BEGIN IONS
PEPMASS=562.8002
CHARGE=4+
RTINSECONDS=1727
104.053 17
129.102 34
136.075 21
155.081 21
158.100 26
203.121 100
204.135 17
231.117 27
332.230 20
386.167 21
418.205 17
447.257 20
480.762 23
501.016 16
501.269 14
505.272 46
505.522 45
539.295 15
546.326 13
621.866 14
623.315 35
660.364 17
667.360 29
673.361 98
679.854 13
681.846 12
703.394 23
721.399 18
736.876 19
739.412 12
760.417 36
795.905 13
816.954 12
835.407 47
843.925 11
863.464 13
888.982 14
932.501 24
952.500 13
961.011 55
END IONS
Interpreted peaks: y2 204.135; y3 332.230; y4 447.257; y5 546.326; y6 660.364; y11++ 621.866; y12++ 703.394; y13++ 760.417; y14++ 816.954; y16++ 888.982; y17++ 932.501; y18++ 961.011; y19+++ 673.361; y19++++ 505.272; b2 231.117; y1-H2O 129.102; y18-NH3++ 952.500; a2 203.121; int(PG) 155.081; int(PGSGS) 386.167; imm. M 104.053; imm. Y 136.075; y19++++ isotope 505.522
Rank 1: MVPGSGSINYLRAEINVDKGK - 99%
Modified residues: none; Molecular formula: C97H162N28O31S; Theoretical neutral mass: 2247.1682 Da; Precursor mass error: +1.6 ppm; Matched intensity: 68%; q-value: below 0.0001; From protein: Transcription termination/antitermination protein NusA (nusA, B2UQQ4); Neutral mass: 2247.172 Da; Order not shown by the fragments: M1-V2, G6-S7, L11-I15, G20-K21

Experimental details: This one is from Akkermansia muciniphila ATCC BAA-835. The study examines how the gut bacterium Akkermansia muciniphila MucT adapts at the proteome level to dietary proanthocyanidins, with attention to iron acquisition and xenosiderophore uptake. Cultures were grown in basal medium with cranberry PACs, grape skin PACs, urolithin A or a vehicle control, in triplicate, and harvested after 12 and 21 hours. The sample: strain: MucT (ATCC BAA-835); material: cells; medium: basal medium; treatment: vehicle control; time: 12 h. The peptides result from digestion with trypsin. Mass spectrometer: Orbitrap Exploris 480. Fragmentation method: HCD.